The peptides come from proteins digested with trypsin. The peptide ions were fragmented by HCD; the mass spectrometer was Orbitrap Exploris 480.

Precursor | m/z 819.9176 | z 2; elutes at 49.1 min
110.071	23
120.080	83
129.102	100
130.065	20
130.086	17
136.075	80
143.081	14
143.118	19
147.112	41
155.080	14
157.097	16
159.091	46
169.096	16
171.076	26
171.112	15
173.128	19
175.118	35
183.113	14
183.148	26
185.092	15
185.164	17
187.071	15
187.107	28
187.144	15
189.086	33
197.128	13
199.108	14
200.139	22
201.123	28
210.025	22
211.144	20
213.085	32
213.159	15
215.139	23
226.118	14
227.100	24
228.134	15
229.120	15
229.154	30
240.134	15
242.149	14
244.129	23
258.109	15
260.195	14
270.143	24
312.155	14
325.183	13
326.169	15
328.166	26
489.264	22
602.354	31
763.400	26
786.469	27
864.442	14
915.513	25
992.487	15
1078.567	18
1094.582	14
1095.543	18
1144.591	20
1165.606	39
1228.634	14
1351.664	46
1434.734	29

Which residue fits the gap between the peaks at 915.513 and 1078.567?
Spacing 163.054 -> tyrosine (Y), residue mass 163.063.

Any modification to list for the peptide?
No, none to report.

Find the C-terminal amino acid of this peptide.
Lysine [K].

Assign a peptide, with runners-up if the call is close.
STVGESYEAIINDLK (prob. 99%)

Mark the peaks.
129.10 y1-H2O, 130.09 y1-NH3, 136.08 Y immonium, 147.11 y1, 171.08 b2-H2O, 189.09 b2, 260.20 y2, 270.14 b3-H2O, 489.26 y4, 602.35 y5, 786.47 y7, 915.51 y8, 1078.57 y9, 1165.61 y10, 1351.66 y12

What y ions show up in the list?
y1, y2, y4, y5, y7, y8, y9, y10 and y12.

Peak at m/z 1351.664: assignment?
m/z 1351.664 = y12; the last 12 residues (GESYEAIINDLK), charge 1+.

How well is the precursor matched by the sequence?
Theory gives m/z 819.9147; the error is then +3.5 ppm.